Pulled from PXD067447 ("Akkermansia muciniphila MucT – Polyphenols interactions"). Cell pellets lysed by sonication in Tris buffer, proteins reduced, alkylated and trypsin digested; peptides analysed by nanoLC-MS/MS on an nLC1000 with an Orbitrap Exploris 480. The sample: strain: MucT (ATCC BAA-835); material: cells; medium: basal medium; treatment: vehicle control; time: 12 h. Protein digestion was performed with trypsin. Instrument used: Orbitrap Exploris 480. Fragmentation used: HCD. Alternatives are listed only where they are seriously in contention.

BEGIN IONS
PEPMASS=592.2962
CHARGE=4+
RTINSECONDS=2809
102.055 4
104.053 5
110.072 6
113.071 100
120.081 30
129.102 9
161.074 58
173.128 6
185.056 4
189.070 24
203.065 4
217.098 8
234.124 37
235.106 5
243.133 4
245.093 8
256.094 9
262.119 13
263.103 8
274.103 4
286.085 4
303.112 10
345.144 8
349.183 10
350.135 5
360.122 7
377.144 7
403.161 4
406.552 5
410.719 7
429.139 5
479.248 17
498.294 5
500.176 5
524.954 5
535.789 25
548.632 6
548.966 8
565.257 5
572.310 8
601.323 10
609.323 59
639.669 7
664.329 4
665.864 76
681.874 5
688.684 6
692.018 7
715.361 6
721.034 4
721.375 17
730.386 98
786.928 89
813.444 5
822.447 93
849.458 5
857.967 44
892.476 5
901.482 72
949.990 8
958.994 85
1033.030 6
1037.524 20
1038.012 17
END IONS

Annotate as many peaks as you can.
349.183 = y(3); 565.257 = y(5); 664.329 = y(6); 410.719 = y(7)^2; 479.248 = y(8)^2; 535.789 = y(9)^2; 609.323 = y(10)^2; 406.552 = y(10)^3; 665.864 = y(11)^2; 730.386 = y(12)^2; 786.928 = y(13)^2; 524.954 = y(13)^3; 822.447 = y(14)^2; 548.632 = y(14)^3; 857.967 = y(15)^2; 572.310 = y(15)^3; 901.482 = y(16)^2; 601.323 = y(16)^3; 958.994 = y(17)^2; 639.669 = y(17)^3; 688.684 = y(18)^3; 189.070 = b(2); 303.112 = b(3); 721.375 = y(12)-H2O^2; 813.444 = y(14)-H2O^2; 849.458 = y(15)-NH3^2; 892.476 = y(16)-H2O^2; 949.990 = y(17)-H2O^2; 286.085 = b(3)-NH3; 161.074 = a(2); 185.056 = internal-DS-H2O; 203.065 = internal-DS; 234.124 = internal-NF-CO; 235.106 = internal-FD-CO; 243.133 = internal-LE; 256.094 = internal-DSA-H2O; 262.119 = internal-NF; 263.103 = internal-FD; 274.103 = internal-DSA; 345.144 = internal-DSAA; 350.135 = internal-FDS; 377.144 = internal-NFD; 102.055 = Imm-E; 104.053 = Imm-M; 110.072 = Imm-H; 120.081 = Imm-F; 548.966 = y(14)^3 13C

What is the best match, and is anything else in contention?
GMNFDSAALELFIHRVSESSR
Posterior probability: 0.99